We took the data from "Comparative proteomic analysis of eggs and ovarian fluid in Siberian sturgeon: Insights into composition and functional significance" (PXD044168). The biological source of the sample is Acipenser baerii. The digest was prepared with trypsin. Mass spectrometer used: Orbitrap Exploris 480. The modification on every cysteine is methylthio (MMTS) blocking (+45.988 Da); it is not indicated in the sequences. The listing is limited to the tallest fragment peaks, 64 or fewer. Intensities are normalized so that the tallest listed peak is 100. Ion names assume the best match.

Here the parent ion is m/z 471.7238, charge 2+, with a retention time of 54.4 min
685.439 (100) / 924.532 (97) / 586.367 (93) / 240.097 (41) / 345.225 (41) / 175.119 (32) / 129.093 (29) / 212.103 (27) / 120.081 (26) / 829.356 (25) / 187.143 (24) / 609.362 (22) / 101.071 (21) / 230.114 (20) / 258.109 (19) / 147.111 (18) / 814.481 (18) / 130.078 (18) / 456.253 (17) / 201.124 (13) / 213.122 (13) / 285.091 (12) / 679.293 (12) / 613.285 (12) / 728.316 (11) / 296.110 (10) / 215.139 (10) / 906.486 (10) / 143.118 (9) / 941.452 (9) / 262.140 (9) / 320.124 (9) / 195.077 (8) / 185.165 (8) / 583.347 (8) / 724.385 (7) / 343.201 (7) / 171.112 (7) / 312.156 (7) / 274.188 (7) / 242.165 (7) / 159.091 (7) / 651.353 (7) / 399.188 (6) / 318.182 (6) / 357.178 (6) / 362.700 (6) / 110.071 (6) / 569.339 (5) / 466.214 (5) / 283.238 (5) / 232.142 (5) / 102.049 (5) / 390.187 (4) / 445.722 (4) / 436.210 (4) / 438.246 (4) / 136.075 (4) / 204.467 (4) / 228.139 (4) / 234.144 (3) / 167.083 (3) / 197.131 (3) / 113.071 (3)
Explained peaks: 147.111 y1, 296.110 y2, 466.214 y4, 613.285 y5, 728.316 y6, 829.356 y7, 215.139 b2, 197.131 b2-H2O, 312.156 b3-H2O, 187.143 a2, 120.081 Imm-F
Putative peptide: ITDFGLCK
Estimated probability: 0.50
Alternative assignments: LTDFGLCK (prob. 0.50)
Observed mass: 941.433 Da